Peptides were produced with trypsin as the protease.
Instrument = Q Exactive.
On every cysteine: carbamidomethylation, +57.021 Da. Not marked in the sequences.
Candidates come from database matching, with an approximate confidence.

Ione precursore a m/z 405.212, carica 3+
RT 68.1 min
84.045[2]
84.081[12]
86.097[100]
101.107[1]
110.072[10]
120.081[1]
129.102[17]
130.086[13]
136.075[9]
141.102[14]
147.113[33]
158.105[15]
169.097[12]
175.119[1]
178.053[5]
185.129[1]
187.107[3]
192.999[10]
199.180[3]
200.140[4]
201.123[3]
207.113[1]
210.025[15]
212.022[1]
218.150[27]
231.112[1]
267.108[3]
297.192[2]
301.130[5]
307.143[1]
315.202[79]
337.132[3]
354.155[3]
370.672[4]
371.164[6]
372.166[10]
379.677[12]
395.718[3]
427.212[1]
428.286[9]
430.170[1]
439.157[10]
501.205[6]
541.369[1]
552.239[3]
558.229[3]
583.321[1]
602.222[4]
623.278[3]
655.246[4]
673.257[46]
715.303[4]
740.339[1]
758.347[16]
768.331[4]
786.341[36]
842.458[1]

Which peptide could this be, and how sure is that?
- AYHEGDLLPAK | very strong, 99%

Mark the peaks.
m/z 147.113: y1
m/z 218.150: y2
m/z 315.202: y3
m/z 158.105: y3++
m/z 428.286: y4
m/z 541.369: y5
m/z 842.458: y8
m/z 372.166: b3
m/z 501.205: b4
m/z 558.229: b5
m/z 673.257: b6
m/z 337.132: b6++
m/z 786.341: b7
m/z 129.102: y1-H2O
m/z 130.086: y1-NH3
m/z 200.140: y2-H2O
m/z 201.123: y2-NH3
m/z 297.192: y3-H2O
m/z 354.155: b3-H2O
m/z 655.246: b6-H2O
m/z 768.331: b7-H2O
m/z 207.113: a2
m/z 758.347: a7
m/z 141.102: int(PA-CO)
m/z 169.097: int(PA)
m/z 267.108: int(HE)
m/z 301.130: int(YH)
m/z 430.170: int(YHE)
m/z 439.157: int(HEGD)
m/z 84.045: immonium E-H2O
m/z 84.081: immonium K-NH3
m/z 86.097: immonium L/I
m/z 101.107: immonium K
m/z 110.072: immonium H
m/z 136.075: immonium Y

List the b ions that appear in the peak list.
b3, b4, b5, b6 and b7.